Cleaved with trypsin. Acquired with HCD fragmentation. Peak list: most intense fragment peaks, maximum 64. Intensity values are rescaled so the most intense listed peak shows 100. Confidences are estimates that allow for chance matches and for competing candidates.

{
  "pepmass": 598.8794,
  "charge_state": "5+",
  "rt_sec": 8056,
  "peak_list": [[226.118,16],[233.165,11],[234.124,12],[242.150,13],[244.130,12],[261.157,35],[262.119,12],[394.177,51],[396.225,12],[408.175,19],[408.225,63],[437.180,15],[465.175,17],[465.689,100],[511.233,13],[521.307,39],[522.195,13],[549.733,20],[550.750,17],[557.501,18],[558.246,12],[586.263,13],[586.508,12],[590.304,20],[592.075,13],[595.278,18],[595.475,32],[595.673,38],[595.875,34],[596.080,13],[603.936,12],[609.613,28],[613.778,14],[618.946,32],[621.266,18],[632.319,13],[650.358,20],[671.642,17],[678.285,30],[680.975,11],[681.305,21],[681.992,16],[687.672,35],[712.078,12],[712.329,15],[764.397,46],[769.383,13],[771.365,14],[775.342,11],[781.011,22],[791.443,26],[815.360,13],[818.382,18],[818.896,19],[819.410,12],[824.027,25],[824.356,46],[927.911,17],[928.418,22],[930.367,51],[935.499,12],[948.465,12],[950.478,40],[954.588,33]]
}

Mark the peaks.
y2+ = 261.157, y3+ = 408.225, y4+ = 521.307, y5+ = 650.358, y6+ = 764.397, y7+ = 950.478, y12++ = 818.382, y16+++ = 687.672, b4+ = 465.175, b5+ = 522.195, b6+ = 621.266, b7+ = 678.285, b8++ = 408.175, b9+ = 930.367, b9++ = 465.689, b11++ = 549.733, b12++ = 613.778, b17++ = 927.911, b17+++ = 618.946, b18+++ = 680.975, b20+++ = 781.011, b21+++ = 824.027, y2-NH3+ = 244.130, a4+ = 437.180, precursor-H2O^5 = 595.278, precursor-NH3^5 = 595.475, int. FN-CO = 234.124, int. FN = 262.119, precursor-NH3^5 13C = 595.673, precursor-NH3^5 13C2 = 595.875, precursor-NH3^5 13C3 = 596.080, b18+++ 13C = 681.305, b21+++ 13C = 824.356, b17++ 13C = 928.418

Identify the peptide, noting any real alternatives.
1) [-17.0265]-QDTHGVGHDPAKEFTNHWWNELFNK, secure

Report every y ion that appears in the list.
y2, y3, y4, y5, y6, y7, y12 and y16.

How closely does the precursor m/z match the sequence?
Compared with the calculated m/z (598.8779), the error amounts to +2.5 ppm.